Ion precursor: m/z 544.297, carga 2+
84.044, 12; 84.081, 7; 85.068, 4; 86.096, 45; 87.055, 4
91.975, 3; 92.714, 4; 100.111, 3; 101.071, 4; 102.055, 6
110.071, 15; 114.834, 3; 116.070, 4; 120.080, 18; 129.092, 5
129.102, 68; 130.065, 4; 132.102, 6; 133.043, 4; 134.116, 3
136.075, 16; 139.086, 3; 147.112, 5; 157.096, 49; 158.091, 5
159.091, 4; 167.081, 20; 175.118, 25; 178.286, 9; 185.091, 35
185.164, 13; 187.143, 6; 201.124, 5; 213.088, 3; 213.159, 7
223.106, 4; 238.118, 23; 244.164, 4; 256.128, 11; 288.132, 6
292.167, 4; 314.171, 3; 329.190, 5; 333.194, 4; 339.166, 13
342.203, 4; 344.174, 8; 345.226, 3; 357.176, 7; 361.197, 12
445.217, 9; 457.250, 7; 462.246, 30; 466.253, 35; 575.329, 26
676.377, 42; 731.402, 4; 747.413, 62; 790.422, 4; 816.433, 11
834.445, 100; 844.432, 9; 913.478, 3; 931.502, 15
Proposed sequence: GVPSATITWR
Confidence: 99%
PTMs: none | Share of listed intensity explained: 74% | Bond coverage: 8 of 9 | Taxon: Homo sapiens | Neutral mass: 1086.579 Da | Specificity: one end was not made by the enzyme | Order taken from the database: G1-V2
Fragment ions: [(86.096, "L/I immonium"), (129.102, "a2"), (139.086, "b2-H2O"), (157.096, "b2"), (158.091, "y1-NH3"), (159.091, "W immonium"), (167.081, "PS-H2O internal"), (175.118, "y1"), (185.091, "PS internal"), (238.118, "PSA-H2O internal"), (256.128, "PSA internal"), (288.132, "TW internal"), (344.174, "y2-NH3"), (357.176, "PSAT internal"), (361.197, "y2"), (445.217, "y3-NH3"), (457.250, "y8-H2O^2"), (462.246, "y3"), (466.253, "y8^2"), (575.329, "y4"), (676.377, "y5"), (747.413, "y6"), (816.433, "y7-H2O"), (834.445, "y7"), (913.478, "b9"), (931.502, "y8")]

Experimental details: The sample originates from Homo sapiens. The proteins were cleaved with trypsin. These are HCD spectra acquired on Thermo Orbitrap Fusion Lumos Tribrid.